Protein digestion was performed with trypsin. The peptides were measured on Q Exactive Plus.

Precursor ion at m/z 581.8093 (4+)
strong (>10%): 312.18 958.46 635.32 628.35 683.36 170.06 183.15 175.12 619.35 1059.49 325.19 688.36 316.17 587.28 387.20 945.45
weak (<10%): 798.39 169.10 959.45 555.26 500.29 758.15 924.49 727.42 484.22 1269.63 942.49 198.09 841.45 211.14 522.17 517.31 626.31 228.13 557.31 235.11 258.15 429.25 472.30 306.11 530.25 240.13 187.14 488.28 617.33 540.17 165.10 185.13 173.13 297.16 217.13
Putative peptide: APFALQVNTLPLNFDKAGDHR 0.99
Modified residues: none; Molecular formula: C105H162N30O30; Precursor error: +0.3 ppm; Cleavages seen: 17 of 20; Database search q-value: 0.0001; Order taken from the database: A1-P2, P11-L12, G18-D19
Marked peaks: 169.10 [b2] | 175.12 [y1] | 183.15 [int. LP-CO] | 185.13 [int. AL] | 211.14 [int. LP] | 228.13 [int. QV] | 312.18 [y2] | 316.17 [b3] | 325.19 [int. PLN] | 387.20 [b4] | 429.25 [int. PFAL] | 484.22 [y4] | 500.29 [b5] | 530.25 [y9++] | 555.26 [y5] | 557.31 [int. PFALQ] | 587.28 [int. PLNFD] | 626.31 [y11-H2O++] | 628.35 [b6] | 635.32 [y11++] | 683.36 [y6] | 727.42 [b7] | 798.39 [y7] | 841.45 [b8] | 924.49 [b9-H2O] | 942.49 [b9] | 945.45 [y8] | 1059.49 [y9] | 1269.63 [y11]